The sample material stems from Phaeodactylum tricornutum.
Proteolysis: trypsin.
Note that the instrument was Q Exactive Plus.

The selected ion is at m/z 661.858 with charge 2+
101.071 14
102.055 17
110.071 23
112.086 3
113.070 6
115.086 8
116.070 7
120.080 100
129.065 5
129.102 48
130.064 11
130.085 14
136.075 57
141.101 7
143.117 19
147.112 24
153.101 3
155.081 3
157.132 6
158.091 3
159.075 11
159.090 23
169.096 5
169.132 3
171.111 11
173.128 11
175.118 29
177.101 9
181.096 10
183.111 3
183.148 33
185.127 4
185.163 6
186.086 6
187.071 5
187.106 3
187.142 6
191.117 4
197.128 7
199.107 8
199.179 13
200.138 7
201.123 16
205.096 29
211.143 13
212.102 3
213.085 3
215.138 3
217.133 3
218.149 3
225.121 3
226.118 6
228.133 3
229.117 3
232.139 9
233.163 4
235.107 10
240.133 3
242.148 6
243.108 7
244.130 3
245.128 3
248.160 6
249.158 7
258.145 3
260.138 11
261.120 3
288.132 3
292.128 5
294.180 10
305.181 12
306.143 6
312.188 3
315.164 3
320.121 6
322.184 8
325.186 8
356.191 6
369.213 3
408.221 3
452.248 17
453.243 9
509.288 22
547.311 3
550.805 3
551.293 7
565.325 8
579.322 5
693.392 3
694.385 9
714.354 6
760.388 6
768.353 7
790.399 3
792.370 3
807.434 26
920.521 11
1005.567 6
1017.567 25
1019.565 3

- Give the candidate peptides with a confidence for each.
  FGTPLNQLFGTK
Chance of being right: 99%
Alternative assignments: -

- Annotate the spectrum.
  147.112 is y1 +K; 248.160 is y2 +T; 305.181 is y3 +G; 452.248 is y4 +F; 693.392 is y6 +QL; 807.434 is y7 +N; 920.521 is y8 +L; 1017.567 is y9 +P; 509.288 is y9^2+; 205.096 is b2 +FG; 306.143 is b3 +T; 129.102 is y1-H2O; 130.085 is y1-NH3; 790.399 is y7-NH3; 550.805 is y10-H2O^2+; 551.293 is y10-NH3^2+; 579.322 is y11-H2O^2+; 288.132 is b3-H2O; 177.101 is a2; 294.180 is int(TPL-H2O); 312.188 is int(TPL); 325.186 is int(PLN); 356.191 is int(LNQ); 369.213 is int(GTPL); 453.243 is int(PLNQ); 101.071 is imm(Q); 120.080 is imm(F)